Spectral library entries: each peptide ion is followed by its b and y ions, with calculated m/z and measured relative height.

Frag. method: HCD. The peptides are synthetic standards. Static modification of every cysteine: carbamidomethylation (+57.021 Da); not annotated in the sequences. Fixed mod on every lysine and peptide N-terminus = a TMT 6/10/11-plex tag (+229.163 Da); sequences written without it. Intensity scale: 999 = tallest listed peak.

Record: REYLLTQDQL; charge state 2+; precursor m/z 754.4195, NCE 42
132.102,150 y1+
260.160,60 y2+
386.271,270 b1+
452.776,410 b5++
503.300,220 b6++
515.314,160 b2+
567.329,240 b7++
624.843,999 b8++
678.377,210 b3+
688.872,40 b9++
791.461,549 b4+
830.462,30 y7+
904.545,270 b5+
1005.593,140 b6+
1133.652,60 b7+
1248.679,220 b8+

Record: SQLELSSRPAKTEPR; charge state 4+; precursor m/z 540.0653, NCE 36
175.119,160 y1+
272.172,999 y2+
317.202,30 b1+
445.261,160 b2+
490.958,140 y11+++
514.309,160 y7++
558.345,120 b3+
565.822,60 b8++
571.667,20 y13+++
586.349,50 b12+++
614.348,30 b9++
629.363,759 b13+++
649.867,10 b10++
661.714,60 b14+++
679.391,30 y10++
687.387,250 b4+
735.933,30 y11++
800.472,70 b5+
856.996,30 y13++
887.504,20 b6+
921.026,10 y14++

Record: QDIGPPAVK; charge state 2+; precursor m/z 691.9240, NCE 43
322.221,20 y4++
358.229,240 b1+
376.276,390 y1+
473.256,999 b2+
475.344,140 y2+
546.381,50 y3+
586.340,130 b3+
643.361,130 b4+
740.487,120 y5+
797.508,110 y6+
908.504,30 b7+
910.592,20 y7+
1007.572,10 b8+
1025.619,20 y8+

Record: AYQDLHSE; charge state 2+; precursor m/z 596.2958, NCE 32
235.092,60 y2+
301.207,40 b1+
372.151,270 y3+
464.271,50 b2+
479.253,609 b6++
485.235,160 y4+
522.769,340 b7++
592.329,80 b3+
707.356,999 b4+
820.440,959 b5+
957.499,30 b6+

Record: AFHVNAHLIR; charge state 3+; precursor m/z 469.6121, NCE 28
175.119,300 y1+
269.677,190 y4++
288.203,100 y2+
293.171,999 b3++
301.207,110 b1+
305.195,90 y5++
342.705,220 b4++
362.217,130 y6++
399.727,410 b5++
401.287,260 y3+
411.751,200 y7++
435.245,170 b6++
448.276,669 b2+
480.280,20 y8++
503.775,150 b7++
538.346,370 y4+
553.815,30 y9++
560.317,50 b8++
585.335,849 b3+
609.383,350 y5+
616.859,20 b9++
684.403,70 b4+
723.426,759 y6+
798.446,30 b5+
822.494,120 y7+
869.483,60 b6+

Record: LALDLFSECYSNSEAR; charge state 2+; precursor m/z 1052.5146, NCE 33
175.119,220 y1+
246.156,360 y2+
343.254,639 b1+
375.199,30 y3+
414.291,599 b2+
462.231,60 y4+
527.375,300 b3+
576.274,50 y5+
642.402,999 b4+
663.306,70 y6+
755.486,270 b5+
826.369,60 y7+
902.555,200 b6+
986.400,120 y8+
989.587,70 b7+
1115.442,60 y9+
1118.630,90 b8+
1202.474,150 y10+
1278.660,40 b9+
1349.543,130 y11+
1441.724,20 b10+
1462.627,230 y12+
1528.755,20 b11+
1577.654,90 y13+
1642.798,10 b12+
1690.738,50 y14+
1761.775,70 y15+